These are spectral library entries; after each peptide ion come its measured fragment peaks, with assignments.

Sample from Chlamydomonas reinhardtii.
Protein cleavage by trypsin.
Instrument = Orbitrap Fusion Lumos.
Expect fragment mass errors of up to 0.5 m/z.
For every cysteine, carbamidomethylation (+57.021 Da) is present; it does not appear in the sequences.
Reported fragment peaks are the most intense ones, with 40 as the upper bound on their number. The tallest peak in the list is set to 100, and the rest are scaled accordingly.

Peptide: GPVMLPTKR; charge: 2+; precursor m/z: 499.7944
127.1 41 = a2
129.1 8
155.1 51 = b2
155.5 5
169.2 11
175.1 24 = y1
187.1 4
197.2 6
217.2 5
226.2 14 = a3
254.2 30 = b3
255.2 4
286.2 6 = y2-NH3
292.2 4
303.2 4 = y2
309.2 9
322.3 4
327.2 7
328.2 4
339.2 5
340.2 4
357.2 9 = a4
385.3 7 = b4
404.2 4 = y3
405.3 4
422.3 5
441.2 5
470.3 8 = a5
471.3 8 = y8++
482.2 6
484.3 15 = y4-NH3
502.3 22
597.5 5 = y5-NH3
614.5 56 = y5
615.4 19 = y5 isotope
728.5 4 = y6-NH3
745.5 100 = y6
746.5 41 = y6 isotope
844.6 42 = y7
845.6 15 = y7 isotope
How sure: almost certain, 99%

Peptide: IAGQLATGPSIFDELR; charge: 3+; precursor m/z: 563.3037
185.1 25 = b2
186.2 19
288.1 35 = y2
319.5 21
325.1 11
342.1 36
343.5 14
353.6 13
382.3 11
392.1 16
396.1 12
417.3 52 = y3
418.2 36
434.3 12
438.3 22
441.2 13
442.3 14
454.4 15
455.4 26 = a5
489.2 30 = y8++
509.4 26
532.2 30 = y4
533.3 15
554.4 18 = b6
679.4 100 = y5
679.8 27
680.5 42
687.6 13
695.3 14
792.5 28 = y6
793.5 15 = y6 isotope
878.7 26
879.4 64 = y7
880.5 30 = y7 isotope
881.6 12
977.7 22
1015.6 12
1034.8 18
1135.7 17
1187.7 18 = y11-H2O
How sure: almost certain, 99%

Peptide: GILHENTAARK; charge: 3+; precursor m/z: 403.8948
110.2 25
120.1 10
129.1 18
136.1 11
143.0 100 = a2
166.0 18
175.1 21
223.2 16 = y4++
231.3 10
234.1 12
239.1 12
246.2 19
251.1 55
252.0 13
261.2 10
267.1 13
286.1 12 = y2-NH3
303.0 13 = y2
317.2 10
374.2 30 = y3
375.2 10 = y3 isotope
380.2 18
381.1 14
399.8 12
400.3 15
445.3 19 = y4
446.3 15
454.7 16 = b9++ or y8-H2O++
455.1 11
463.7 26 = y8++
464.4 17
532.3 10 = b10++
643.3 10 = y6-NH3
644.3 10
660.3 27 = y6
661.4 32
772.4 12
789.4 39 = y7
790.5 25 = y7 isotope
791.4 11
How sure: almost certain, 99%

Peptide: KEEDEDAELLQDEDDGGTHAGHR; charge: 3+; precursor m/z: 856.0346
175.2 34 = y1
240.2 19 = b2-H2O
369.2 62 = y3
396.8 60 = y8++
440.2 51 = y4
511.7 22 = y10++
577.3 32 = y5
680.3 18
689.0 39 = y19+++ or y13-H2O++
689.9 20
735.5 17 = y7
746.3 35 = b6
755.3 20
792.4 76 = y8
793.4 26 = y8 isotope
817.4 19 = b7
818.4 21
835.0 52
835.4 21
835.8 22
850.4 39 = prec-H2O+++
850.8 23
851.2 22
907.4 42 = y9
911.5 18
946.4 100 = b8
947.4 26 = b8 isotope
1022.5 40 = y10
1023.5 36
1059.5 76 = b9
1060.6 70
1151.6 37 = y11
1152.5 31 = y11 isotope
1172.6 40 = b10
1266.5 61 = y12
1267.6 35 = y12 isotope
1377.6 37
1394.6 30 = y13
1395.6 25 = y13 isotope
1396.5 22
How sure: almost certain, 99%